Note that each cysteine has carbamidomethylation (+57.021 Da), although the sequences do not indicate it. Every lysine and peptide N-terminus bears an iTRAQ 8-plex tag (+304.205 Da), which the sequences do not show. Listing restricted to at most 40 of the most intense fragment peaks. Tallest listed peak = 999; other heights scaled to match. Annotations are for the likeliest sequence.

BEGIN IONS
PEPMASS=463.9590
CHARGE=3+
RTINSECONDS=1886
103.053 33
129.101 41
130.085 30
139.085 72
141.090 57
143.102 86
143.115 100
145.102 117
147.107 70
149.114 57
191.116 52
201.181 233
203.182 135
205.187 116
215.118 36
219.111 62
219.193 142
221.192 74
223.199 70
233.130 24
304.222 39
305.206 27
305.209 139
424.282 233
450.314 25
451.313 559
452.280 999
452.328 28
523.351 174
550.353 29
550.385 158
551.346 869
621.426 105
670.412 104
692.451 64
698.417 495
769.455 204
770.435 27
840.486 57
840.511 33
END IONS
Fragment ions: 451.313 [y1+ +K]; 550.385 [y2+ +V]; 621.426 [y3+ +A]; 692.451 [y4+ +A]; 452.280 [b1+ +F]; 551.346 [b2+ +V]; 698.417 [b3+ +F]; 769.455 [b4+ +A]; 840.486 [b5+ +A]; 424.282 [a1+]; 523.351 [a2+]; 670.412 [a3+]; 191.116 [int. FA-CO]; 219.111 [int. FA]; 305.209 [tag ion]
Rank 1: FVFAAVK (confidence 99%)
PTMs: only the fixed ones; Elemental formula: C54[13C]14H108N14[15N]2O14; Calculated mass: 1388.8641 Da; Mass error: -6.4 ppm; Share of listed intensity explained: 72%

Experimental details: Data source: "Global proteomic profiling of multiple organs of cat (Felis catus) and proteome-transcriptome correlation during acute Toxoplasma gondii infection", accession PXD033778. The material is from Felis catus. The sample: time: 7 days post-infection. Digestion was done with trypsin. Instrument = TripleTOF 5600.